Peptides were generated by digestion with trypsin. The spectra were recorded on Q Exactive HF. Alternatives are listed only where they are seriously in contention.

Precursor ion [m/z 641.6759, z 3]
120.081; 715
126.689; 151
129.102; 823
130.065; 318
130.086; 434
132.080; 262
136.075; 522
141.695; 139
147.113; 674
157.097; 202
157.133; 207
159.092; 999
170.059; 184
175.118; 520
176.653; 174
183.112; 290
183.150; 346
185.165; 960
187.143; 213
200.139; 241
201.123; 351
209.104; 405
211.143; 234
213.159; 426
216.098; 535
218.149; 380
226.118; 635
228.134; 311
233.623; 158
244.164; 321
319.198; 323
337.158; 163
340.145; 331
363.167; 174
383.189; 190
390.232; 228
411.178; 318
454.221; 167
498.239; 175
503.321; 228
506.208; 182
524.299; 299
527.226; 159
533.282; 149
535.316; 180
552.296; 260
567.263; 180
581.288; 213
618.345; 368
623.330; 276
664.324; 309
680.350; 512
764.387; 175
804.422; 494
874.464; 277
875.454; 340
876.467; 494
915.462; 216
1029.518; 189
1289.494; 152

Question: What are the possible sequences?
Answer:
- IVMAHAGITPQWDLATAK [99%]

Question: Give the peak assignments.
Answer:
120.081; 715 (none)
126.689; 151 (none)
129.102; 823 (y1-H2O)
130.065; 318 (none)
130.086; 434 (y1-NH3)
132.080; 262 (none)
136.075; 522 (none)
141.695; 139 (none)
147.113; 674 (y1)
157.097; 202 (none)
157.133; 207 (none)
159.092; 999 (immonium W)
170.059; 184 (none)
175.118; 520 (none)
176.653; 174 (none)
183.112; 290 (none)
183.150; 346 (none)
185.165; 960 (a2)
187.143; 213 (none)
200.139; 241 (y2-H2O)
201.123; 351 (y2-NH3)
209.104; 405 (none)
211.143; 234 (none)
213.159; 426 (b2)
216.098; 535 (none)
218.149; 380 (y2)
226.118; 635 (none)
228.134; 311 (none)
233.623; 158 (none)
244.164; 321 (none)
319.198; 323 (y3)
337.158; 163 (none)
340.145; 331 (int(MAH))
363.167; 174 (none)
383.189; 190 (none)
390.232; 228 (y4)
411.178; 318 (int(MAHA))
454.221; 167 (none)
498.239; 175 (none)
503.321; 228 (y5)
506.208; 182 (none)
524.299; 299 (a5)
527.226; 159 (int(PQWD))
533.282; 149 (none)
535.316; 180 (none)
552.296; 260 (b5)
567.263; 180 (none)
581.288; 213 (none)
618.345; 368 (y6)
623.330; 276 (b6)
664.324; 309 (none)
680.350; 512 (b7)
764.387; 175 (none)
804.422; 494 (y7)
874.464; 277 (none)
875.454; 340 (none)
876.467; 494 (b9-H2O)
915.462; 216 (y8-NH3)
1029.518; 189 (y9)
1289.494; 152 (none)

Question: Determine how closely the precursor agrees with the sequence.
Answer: The error is -1.3 ppm, given a calculated m/z of 641.6767.

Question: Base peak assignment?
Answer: m/z 159.092, ion immonium W, the immonium ion of tryptophan.